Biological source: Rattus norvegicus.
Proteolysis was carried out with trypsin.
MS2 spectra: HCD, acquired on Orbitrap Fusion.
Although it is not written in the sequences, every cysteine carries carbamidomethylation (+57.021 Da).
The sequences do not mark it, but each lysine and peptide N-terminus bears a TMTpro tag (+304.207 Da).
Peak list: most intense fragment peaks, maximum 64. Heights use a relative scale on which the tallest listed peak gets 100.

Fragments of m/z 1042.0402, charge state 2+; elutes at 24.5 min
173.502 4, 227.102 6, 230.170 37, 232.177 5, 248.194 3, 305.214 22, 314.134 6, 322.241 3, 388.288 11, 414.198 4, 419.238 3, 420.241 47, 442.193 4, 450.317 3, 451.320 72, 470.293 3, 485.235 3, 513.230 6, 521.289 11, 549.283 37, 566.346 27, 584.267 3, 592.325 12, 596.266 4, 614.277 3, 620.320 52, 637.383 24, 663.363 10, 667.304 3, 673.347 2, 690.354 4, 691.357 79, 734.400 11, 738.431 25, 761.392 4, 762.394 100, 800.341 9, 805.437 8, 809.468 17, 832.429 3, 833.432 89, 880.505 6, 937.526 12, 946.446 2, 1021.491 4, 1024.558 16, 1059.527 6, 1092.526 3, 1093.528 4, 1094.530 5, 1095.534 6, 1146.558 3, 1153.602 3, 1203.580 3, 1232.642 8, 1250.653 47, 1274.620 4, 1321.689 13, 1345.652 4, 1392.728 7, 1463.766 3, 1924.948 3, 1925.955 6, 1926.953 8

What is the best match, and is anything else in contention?
#1 DEAAAAPESGAATADK (0.99)

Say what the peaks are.
227.10 = int(PE), 305.21 = cleaved tag, 314.13 = int(PES), 420.24 = b1, 442.19 = int(PESGA), 451.32 = y1, 513.23 = int(PESGAA), 521.29 = a2, 549.28 = b2, 566.35 = y2, 592.33 = a3, 620.32 = b3, 637.38 = y3, 663.36 = a4, 673.35 = b4-H2O, 691.36 = b4, 734.40 = a5, 738.43 = y4, 762.39 = b5, 805.44 = a6, 809.47 = y5, 832.43 = y15²⁺, 833.43 = b6, 880.51 = y6, 937.53 = y7, 1024.56 = y8, 1059.53 = b8, 1146.56 = b9, 1153.60 = y9, 1203.58 = b10, 1232.64 = y10-H2O, 1250.65 = y10, 1274.62 = b11, 1321.69 = y11, 1345.65 = b12, 1392.73 = y12, 1463.77 = y13

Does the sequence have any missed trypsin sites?
Zero missed sites.

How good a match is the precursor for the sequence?
Calculated m/z: 1042.0436; error: -3.3 ppm.